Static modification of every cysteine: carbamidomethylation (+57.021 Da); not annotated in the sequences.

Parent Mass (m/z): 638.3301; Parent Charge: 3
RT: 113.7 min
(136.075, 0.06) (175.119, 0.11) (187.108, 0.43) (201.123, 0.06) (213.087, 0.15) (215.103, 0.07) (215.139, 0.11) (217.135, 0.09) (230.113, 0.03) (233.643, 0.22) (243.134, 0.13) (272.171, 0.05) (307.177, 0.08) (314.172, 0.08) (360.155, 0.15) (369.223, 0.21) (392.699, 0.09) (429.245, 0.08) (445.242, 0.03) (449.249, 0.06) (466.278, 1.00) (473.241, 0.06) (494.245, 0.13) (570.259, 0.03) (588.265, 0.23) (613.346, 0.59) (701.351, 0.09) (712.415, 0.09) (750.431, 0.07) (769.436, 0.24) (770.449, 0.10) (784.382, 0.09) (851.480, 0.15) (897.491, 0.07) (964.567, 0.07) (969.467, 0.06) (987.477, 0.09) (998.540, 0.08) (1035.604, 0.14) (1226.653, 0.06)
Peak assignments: 175.119 -> y1, 272.171 -> y2, 369.223 -> y3, 466.278 -> y4, 233.643 -> y4^2, 613.346 -> y5, 307.177 -> y5^2, 712.415 -> y6, 769.436 -> y7, 897.491 -> y8, 449.249 -> y8^2, 998.540 -> y9, 1226.653 -> y11, 215.103 -> b2, 187.108 -> a2, 213.087 -> internal-PD, 215.139 -> internal-LT, 230.113 -> internal-TQ, 360.155 -> internal-PDF, 473.241 -> internal-PDFI, 588.265 -> internal-PDFID, 701.351 -> internal-PDFIDL
Likeliest peptide: DVPDFIDLTQGVFPPPR [99%]
Monoisotopic mass: 1911.9731 Da
Error: -2.4 ppm
Bonds covered: 11 of 16

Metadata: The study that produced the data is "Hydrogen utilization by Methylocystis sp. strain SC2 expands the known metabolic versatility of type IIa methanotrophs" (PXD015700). The sample comes from Methylocystis hydrogenophila. Experimental condition: strain: SC2; material: cells. The protein sample was treated with trypsin for digestion. Tandem mass spectra were obtained on Q Exactive.